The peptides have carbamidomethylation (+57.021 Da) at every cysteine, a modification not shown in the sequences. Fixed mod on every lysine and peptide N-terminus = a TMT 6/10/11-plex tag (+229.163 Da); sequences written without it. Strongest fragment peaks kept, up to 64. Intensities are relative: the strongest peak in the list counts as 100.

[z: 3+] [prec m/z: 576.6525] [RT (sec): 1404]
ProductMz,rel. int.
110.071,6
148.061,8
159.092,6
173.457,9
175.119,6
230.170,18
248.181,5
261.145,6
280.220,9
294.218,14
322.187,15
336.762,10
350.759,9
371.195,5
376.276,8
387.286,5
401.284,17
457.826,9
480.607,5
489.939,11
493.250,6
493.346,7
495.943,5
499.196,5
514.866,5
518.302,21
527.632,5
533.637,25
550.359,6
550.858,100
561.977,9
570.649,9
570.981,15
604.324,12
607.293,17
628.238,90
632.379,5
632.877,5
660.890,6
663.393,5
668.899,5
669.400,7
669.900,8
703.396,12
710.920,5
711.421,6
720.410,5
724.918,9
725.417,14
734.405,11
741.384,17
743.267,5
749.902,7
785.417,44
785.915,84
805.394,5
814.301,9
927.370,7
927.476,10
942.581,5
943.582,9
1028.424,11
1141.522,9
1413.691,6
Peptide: none found
Neutral mass: 1726.936 Da

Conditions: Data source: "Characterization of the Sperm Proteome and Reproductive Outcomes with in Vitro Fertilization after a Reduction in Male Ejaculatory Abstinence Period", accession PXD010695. Sample origin: Homo sapiens. Conditions of this sample: material: sperm from semen; clinical group: normal. The proteins had been digested by trypsin. Acquisition: HCD on Orbitrap Fusion.